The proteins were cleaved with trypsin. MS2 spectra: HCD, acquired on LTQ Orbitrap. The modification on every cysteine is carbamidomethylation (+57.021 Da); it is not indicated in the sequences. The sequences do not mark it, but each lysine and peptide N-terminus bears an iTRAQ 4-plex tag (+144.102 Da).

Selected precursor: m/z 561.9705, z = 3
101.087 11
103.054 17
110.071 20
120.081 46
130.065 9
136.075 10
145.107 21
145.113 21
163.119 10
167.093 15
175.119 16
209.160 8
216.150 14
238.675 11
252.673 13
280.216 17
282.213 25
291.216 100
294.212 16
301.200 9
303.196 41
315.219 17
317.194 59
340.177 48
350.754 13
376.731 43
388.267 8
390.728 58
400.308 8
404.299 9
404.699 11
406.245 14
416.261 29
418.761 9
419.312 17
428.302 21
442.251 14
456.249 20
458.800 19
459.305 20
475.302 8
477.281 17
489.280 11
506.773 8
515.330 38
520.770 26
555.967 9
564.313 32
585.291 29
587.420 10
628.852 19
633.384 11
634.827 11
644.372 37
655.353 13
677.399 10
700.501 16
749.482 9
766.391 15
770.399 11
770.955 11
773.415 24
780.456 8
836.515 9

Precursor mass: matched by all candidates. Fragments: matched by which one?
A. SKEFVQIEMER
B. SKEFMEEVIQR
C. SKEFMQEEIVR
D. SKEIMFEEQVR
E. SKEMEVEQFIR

Best fit: B
Matching the b and y ions to the spectrum gives 6 for A, 14 for B, 8 for C, 4 for D and 4 for E.

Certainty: high, 99%
Annotated peaks:
175.119: y1
416.261: y3
515.330: y4
644.372: y5
773.415: y6
252.673: b2++
633.384: b3
317.194: b3++
780.456: b4
390.728: b4++
456.249: b5++
520.770: b6++
585.291: b7++
634.827: b8++
555.967: precursor-H2O+++
120.081: imm F